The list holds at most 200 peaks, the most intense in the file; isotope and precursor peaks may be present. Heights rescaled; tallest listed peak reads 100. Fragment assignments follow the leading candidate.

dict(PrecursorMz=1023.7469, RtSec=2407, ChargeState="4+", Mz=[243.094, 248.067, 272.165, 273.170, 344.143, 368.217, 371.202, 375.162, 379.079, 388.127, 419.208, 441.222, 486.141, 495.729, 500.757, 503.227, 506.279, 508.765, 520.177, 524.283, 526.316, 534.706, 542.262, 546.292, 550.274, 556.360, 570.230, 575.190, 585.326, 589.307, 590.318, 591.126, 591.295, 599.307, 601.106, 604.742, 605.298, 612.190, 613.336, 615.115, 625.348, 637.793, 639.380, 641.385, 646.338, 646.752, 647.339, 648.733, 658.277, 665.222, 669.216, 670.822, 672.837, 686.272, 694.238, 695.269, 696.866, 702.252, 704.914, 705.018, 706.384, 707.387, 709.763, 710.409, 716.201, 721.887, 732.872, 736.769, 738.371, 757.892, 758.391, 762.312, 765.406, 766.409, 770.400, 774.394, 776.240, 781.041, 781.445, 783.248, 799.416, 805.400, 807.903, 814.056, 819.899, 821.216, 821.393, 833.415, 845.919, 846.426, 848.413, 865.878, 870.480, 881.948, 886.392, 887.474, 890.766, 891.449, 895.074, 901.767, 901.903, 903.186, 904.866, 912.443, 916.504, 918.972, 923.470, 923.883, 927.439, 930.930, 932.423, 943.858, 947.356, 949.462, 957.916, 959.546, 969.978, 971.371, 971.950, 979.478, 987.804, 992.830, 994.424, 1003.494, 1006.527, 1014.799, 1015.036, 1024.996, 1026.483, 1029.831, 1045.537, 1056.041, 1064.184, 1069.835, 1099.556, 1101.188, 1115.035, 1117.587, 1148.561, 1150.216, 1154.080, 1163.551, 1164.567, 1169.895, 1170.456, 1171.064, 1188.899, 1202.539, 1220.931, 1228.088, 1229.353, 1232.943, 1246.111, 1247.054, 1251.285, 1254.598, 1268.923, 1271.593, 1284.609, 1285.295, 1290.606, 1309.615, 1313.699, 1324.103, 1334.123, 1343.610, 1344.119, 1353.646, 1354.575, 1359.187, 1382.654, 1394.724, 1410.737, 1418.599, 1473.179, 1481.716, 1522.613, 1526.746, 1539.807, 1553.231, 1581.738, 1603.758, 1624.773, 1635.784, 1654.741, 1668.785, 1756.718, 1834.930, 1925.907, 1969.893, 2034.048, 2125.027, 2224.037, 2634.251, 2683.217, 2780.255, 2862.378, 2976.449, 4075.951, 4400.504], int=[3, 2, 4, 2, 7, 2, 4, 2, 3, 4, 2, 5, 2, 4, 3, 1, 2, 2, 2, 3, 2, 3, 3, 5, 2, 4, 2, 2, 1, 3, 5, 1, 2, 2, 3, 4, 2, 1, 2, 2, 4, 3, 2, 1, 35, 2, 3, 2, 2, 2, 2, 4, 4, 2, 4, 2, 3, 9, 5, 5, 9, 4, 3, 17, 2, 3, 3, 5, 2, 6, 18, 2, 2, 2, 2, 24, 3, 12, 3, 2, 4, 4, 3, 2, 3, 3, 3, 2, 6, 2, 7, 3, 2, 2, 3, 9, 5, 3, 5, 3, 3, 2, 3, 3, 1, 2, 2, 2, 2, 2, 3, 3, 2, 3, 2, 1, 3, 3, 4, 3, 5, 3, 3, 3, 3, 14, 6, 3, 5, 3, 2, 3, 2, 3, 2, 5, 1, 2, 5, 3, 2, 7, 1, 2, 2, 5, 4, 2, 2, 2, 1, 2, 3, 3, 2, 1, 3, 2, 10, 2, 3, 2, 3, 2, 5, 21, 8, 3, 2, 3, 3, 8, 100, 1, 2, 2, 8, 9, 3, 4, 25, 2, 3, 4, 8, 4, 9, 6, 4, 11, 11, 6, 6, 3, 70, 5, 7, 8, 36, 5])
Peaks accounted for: y2 at 272.165, y2 isotope at 273.170, y3 at 419.208, y9++ at 508.765, y5 at 589.307, y6 at 646.338, y6 isotope at 647.339, y13-H2O++ at 696.866, y7 at 774.394, b18-NH3++ at 845.919, b18-NH3++ isotope at 846.426, y8-NH3 at 870.480, y8 at 887.474, y17++ at 949.462, b24-NH3++ at 1154.080, y12 at 1313.699, b15-H2O at 1382.654, y13 at 1410.737, y31++ at 1668.785
Interpretation: AETPGTGAAFGGRRALPPNTSNAEENDPPTVELQGGLM[+15.9949]PR [about even, 60%]

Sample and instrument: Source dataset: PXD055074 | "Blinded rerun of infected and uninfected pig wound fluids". The sample was obtained from Sus scrofa domesticus. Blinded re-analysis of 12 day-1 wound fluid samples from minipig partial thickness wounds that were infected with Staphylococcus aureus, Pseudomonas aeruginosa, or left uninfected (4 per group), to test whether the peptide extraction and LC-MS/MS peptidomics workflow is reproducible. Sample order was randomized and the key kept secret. Conditions of this sample: material: wound fluid from dressing; time: 24 hours post infection (day 1); extract: endogenous peptides (30 kDa filtrate). Proteolytic enzyme: trypsin. Tandem mass spectra were obtained on timsTOF HT.